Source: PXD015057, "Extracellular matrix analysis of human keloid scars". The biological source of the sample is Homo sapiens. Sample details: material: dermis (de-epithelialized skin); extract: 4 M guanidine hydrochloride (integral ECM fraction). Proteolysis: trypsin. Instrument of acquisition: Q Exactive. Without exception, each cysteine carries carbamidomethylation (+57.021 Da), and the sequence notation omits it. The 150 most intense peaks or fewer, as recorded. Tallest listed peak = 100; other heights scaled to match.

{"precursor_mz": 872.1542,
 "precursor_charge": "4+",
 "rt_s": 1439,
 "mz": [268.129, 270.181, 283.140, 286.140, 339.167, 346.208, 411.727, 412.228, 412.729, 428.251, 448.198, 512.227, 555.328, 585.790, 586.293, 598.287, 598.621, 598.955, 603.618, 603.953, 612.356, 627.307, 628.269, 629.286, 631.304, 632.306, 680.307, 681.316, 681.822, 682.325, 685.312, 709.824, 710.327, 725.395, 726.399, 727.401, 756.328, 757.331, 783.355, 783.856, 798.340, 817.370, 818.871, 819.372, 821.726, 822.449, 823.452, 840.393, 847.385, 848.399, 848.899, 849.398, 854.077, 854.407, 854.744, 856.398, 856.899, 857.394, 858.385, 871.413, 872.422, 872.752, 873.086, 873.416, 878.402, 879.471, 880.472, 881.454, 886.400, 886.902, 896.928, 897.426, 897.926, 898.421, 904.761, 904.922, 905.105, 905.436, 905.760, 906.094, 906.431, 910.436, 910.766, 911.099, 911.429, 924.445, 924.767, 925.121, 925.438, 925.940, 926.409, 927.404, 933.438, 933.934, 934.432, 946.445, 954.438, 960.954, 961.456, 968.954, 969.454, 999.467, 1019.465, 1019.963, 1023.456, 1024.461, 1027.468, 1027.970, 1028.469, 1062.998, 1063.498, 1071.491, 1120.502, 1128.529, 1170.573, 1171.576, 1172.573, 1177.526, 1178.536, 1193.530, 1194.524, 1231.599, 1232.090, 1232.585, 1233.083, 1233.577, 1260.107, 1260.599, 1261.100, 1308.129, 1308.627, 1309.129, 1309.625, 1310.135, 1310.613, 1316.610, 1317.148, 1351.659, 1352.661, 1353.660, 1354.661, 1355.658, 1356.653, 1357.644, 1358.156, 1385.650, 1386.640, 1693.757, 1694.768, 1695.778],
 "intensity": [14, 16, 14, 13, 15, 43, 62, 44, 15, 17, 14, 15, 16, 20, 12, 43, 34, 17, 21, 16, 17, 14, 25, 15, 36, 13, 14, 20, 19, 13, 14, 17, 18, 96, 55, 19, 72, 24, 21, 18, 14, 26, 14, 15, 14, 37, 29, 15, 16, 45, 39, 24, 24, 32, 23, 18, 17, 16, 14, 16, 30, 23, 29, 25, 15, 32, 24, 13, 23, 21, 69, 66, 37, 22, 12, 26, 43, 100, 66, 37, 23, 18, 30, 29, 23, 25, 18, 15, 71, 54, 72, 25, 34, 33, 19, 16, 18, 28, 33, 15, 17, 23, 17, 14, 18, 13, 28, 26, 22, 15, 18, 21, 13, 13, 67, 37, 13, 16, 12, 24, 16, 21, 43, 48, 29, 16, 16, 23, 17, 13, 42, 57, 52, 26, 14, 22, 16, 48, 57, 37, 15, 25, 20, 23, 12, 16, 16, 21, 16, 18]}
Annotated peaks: 346.208 is y4, 631.304 is y7 +P(+15.99)GD, 817.370 is y9 +GE, 1170.573 is y13, 585.790 is y13²⁺, 1355.658 is y15 +GQ, 848.399 is y19²⁺, 896.928 is y20²⁺ +P, 598.287 is y20³⁺, 925.438 is y21²⁺ +G, 960.954 is y22²⁺ +A, 1062.998 is y24²⁺ +GF, 1232.090 is y28²⁺, 854.077 is y29³⁺ +P, 756.328 is b8, 926.409 is b10 +P(+15.99)G, 1023.456 is b11 +P, 512.227 is b11²⁺, 1120.502 is b12 +P, 1177.526 is b13 +G, 681.316 is b15²⁺ +P(+15.99)A, 709.824 is b16²⁺ +G, 783.355 is b17²⁺ +F, 818.871 is b18²⁺ +A, 1693.757 is b19 +G, 847.385 is b19²⁺, 999.467 is y11-NH3, 268.129 is int. P(+15.99)GP, 283.140 is int. GQP, 339.167 is int. PGP(+15.99)A, 628.269 is int. P(+15.99)GDRGE, 586.293 is y13²⁺ M+1, 598.621 is y20³⁺ M+1, 598.955 is y20³⁺ M+2, 632.306 is y7 M+1, 681.822 is b15²⁺ M+1, 682.325 is b15²⁺ M+2, 710.327 is b16²⁺ M+1, 757.331 is b8 M+1, 783.856 is b17²⁺ M+1, 819.372 is b18²⁺ M+1, 848.899 is y19²⁺ M+1, 849.398 is y19²⁺ M+2, 854.407 is y29³⁺ M+1, 854.744 is y29³⁺ M+2, 897.426 is y20²⁺ M+1, 897.926 is y20²⁺ M+2, 898.421 is y20²⁺ M+3, 925.940 is y21²⁺ M+1, 927.404 is b10 M+1, 961.456 is y22²⁺ M+1, 1024.461 is b11 M+1, 1063.498 is y24²⁺ M+1, 1171.576 is y13 M+1, 1172.573 is y13 M+2, 1178.536 is b13 M+1, 1232.585 is y28²⁺ M+1, 1233.083 is y28²⁺ M+2, 1233.577 is y28²⁺ M+3, 1356.653 is y15 M+1, 1694.768 is b19 M+1, 1695.778 is b19 M+2
Sequence: GAP(+15.99)GDRGEP(+15.99)GPPGP(+15.99)AGFAGPPGADGQPGAKGEP(+15.99)GDAGAK [doubtful, 20%]; else GAP(+15.99)GDRGEP(+15.99)GPP(+15.99)GPAGFAGPPGADGQPGAKGEP(+15.99)GDAGAK [doubtful, 15%]; else anything else [leaning, 65%]
The site of the modification is ambiguous.